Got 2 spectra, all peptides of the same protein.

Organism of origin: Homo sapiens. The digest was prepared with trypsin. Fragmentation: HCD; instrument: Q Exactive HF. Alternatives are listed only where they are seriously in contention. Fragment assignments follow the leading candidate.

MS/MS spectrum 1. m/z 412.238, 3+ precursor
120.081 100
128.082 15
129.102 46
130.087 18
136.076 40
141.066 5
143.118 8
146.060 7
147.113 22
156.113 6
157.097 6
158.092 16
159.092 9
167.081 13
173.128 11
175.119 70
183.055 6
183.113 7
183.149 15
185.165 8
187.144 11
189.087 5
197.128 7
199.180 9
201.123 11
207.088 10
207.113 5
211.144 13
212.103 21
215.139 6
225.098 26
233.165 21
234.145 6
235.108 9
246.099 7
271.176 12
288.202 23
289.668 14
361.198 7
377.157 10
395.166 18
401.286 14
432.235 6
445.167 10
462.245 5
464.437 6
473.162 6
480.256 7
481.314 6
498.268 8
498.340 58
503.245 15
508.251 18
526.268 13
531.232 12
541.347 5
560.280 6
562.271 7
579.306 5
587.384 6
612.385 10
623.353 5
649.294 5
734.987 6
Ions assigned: 175.119 -> y1 +R, 288.202 -> y2 +L, 401.286 -> y3 +L, 498.340 -> y4 +P, 612.385 -> y5 +N, 225.098 -> b2 +HS, 526.268 -> b5 +TSL, 158.092 -> y1-NH3, 271.176 -> y2-NH3, 481.314 -> y4-NH3, 207.088 -> b2-H2O, 395.166 -> b4-H2O, 508.251 -> b5-H2O, 498.268 -> a5
First choice: HSTSLPNPLLR - high, 99%

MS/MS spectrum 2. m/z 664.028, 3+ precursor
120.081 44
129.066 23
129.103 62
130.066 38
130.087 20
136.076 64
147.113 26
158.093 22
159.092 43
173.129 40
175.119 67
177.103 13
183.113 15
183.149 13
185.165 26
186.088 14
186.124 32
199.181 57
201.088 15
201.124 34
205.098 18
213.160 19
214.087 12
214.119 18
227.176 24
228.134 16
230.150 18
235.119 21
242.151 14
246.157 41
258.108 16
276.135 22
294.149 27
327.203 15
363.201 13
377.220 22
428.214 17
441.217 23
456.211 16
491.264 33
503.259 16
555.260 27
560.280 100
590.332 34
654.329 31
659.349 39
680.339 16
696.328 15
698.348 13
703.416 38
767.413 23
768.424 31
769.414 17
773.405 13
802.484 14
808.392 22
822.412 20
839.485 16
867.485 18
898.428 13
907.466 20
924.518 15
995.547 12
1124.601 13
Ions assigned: 147.113 -> y1 +K, 294.149 -> y2 +M(ox), 441.217 -> y3 +F, 555.260 -> y4 +N, 654.329 -> y5 +V, 767.413 -> y6 +L, 227.176 -> b2 +LL, 768.424 -> b8, 924.518 -> b10 +VG, 995.547 -> b11 +A, 1124.601 -> b12 +E, 129.103 -> y1-H2O, 130.087 -> y1-NH3, 230.150 -> y2-CH4SO, 377.220 -> y3-CH4SO, 491.264 -> y4-CH4SO, 590.332 -> y5-CH4SO, 703.416 -> y6-CH4SO, 802.484 -> y7-CH4SO, 199.181 -> a2, 214.119 -> internal GVG, 228.134 -> internal VGA, 258.108 -> internal GAE, 327.203 -> internal LVN, 428.214 -> internal KPDS, 456.211 -> internal PDSGV, 120.081 -> imm F
First choice: LLGKPDSGVGAEVLVNFM(ox)K - high, 99%

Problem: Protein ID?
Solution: Calcineurin-binding protein cabin-1 (CABIN1, Q9Y6J0).